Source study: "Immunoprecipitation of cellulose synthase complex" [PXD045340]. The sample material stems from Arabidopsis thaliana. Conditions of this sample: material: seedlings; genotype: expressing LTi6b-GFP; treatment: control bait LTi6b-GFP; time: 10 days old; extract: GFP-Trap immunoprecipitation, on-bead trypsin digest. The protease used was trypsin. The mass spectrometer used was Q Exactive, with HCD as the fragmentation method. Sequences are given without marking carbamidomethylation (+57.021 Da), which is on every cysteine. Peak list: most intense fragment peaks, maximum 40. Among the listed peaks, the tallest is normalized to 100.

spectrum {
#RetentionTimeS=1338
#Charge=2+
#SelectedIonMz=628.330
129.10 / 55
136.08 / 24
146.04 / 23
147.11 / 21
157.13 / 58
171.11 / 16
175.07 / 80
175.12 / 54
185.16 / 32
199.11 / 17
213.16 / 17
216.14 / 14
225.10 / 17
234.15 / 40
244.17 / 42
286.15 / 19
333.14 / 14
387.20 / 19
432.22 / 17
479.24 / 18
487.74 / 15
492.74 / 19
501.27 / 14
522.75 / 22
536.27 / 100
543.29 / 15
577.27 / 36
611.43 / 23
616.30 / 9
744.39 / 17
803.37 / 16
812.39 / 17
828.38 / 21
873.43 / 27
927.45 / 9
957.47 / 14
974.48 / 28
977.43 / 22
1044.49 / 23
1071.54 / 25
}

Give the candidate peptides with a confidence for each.
ALPTEKDEQPK
Est. probability: 0.99

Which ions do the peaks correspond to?
* 129.10 = y1-H2O
* 147.11 = y1
* 157.13 = a2
* 244.17 = y2
* 479.24 = y8-NH3^2
* 487.74 = y8^2
* 501.27 = y4
* 536.27 = y9^2
* 616.30 = y5
* 744.39 = y6
* 873.43 = y7
* 974.48 = y8
* 1071.54 = y9

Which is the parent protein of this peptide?
Large ribosomal subunit protein eL20w (RPL18AD, Q8L7K0), residues 15 to 25; number of other genes with the same peptide: 2.

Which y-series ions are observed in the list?
y1, y2, y4, y5, y6, y7, y8 and y9.

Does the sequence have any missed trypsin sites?
n = 1; after K6.